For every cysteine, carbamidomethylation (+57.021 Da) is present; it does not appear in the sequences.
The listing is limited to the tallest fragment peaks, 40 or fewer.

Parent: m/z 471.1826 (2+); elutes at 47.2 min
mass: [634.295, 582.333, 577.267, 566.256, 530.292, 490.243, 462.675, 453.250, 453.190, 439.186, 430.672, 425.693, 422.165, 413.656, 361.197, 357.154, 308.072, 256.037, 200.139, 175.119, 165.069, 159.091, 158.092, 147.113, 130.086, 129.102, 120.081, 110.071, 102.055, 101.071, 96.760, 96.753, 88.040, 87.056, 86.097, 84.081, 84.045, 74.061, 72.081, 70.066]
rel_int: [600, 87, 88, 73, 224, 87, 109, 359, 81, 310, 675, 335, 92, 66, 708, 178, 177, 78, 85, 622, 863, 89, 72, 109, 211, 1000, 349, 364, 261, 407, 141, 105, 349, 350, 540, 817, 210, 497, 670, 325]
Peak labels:
175.119: y1 +R
361.197: y2 +W
490.243: y3 +E
577.267: y4 +S
634.295: y5 +G
308.072: b2 +M(ox)C
158.092: y1-NH3
439.186: parent-CH4SO^2
462.675: parent-NH3^2
84.045: immonium E-H2O
102.055: immonium E
159.091: immonium W
Match: M(ox)CGSEWR
Confidence: very high, 99%
Modified residues: oxidation on M1 | Theoretical neutral mass: 940.3531 Da | Intensity explained: 26% | Protein: HMG box domain-containing protein (TRIADDRAFT_56397, B3RY09) | Residues: 96-102 | Measured neutral mass: 940.351 Da | Order not fixed by the main ion series: M1-C2

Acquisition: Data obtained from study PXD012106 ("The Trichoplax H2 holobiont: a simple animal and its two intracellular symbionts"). Biological source: Trichoplax sp. H2. Experimental condition: material: whole animals. Digested with trypsin. Precursors were fragmented using HCD; instrument: Q Exactive.